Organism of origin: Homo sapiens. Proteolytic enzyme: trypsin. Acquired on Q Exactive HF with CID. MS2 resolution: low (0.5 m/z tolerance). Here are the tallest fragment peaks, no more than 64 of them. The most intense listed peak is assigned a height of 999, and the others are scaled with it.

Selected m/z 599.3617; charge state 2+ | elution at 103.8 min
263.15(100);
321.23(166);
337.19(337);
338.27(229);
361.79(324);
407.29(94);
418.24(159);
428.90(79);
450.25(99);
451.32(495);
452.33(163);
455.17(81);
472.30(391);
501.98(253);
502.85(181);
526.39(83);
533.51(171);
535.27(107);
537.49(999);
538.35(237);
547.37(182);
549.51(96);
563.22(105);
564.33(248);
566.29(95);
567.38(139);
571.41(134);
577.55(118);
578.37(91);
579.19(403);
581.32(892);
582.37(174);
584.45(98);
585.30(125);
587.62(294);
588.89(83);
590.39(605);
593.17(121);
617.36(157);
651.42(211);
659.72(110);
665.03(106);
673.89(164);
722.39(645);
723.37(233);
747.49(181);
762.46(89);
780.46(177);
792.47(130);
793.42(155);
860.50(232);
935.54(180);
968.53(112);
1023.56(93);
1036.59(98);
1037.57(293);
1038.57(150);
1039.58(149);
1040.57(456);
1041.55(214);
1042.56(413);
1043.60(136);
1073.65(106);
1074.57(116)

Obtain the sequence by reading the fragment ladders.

The 2+ precursor ion, m/z 599.3617, has neutral mass 1196.709 Da.

y ladder, starting at 19.018 for water plus a proton, read from the C-terminus:
y 451.32: +432.30 = a mass that would fit K(+304.21)
y 564.33: +113.01 = L/I
y 651.42: +87.09 = S
y 780.46: +129.04 = E
Subtract the last y ion from the whole peptide (MH+): 417.26 = L/I with the terminal +304.21

Here is the b series, read from the N-terminus and starting from a proton (1.007):
b1 418.24: +417.23 = L/I with the terminal +304.21
b2 547.37: +129.13 = E
b4 747.49: +200.12 = a gap (could be A + E, or L/I + S, or T + V, in either order)
b5 860.50: +113.01 = L/I
b6 1023.56: +163.06 = Y
From: last b ion; to: whole peptide (MH+ - H2O); difference: 156.15 = R

The matched peptide is (+304.21)-IESLLYR, calculated mass 1196.709 Da. Note that the steps do not separate L from I.

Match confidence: high, 99%
Peak annotations: 321.23 (y2-NH3+); 418.24 (b1+); 451.32 (y3+); 452.33 (y3+ M+1); 547.37 (b2+); 564.33 (y4+); 590.39 (p-H2O++); 651.42 (y5+); 747.49 (b4+); 762.46 (y6-H2O+); 780.46 (y6+); 860.50 (b5+); 1023.56 (b6+)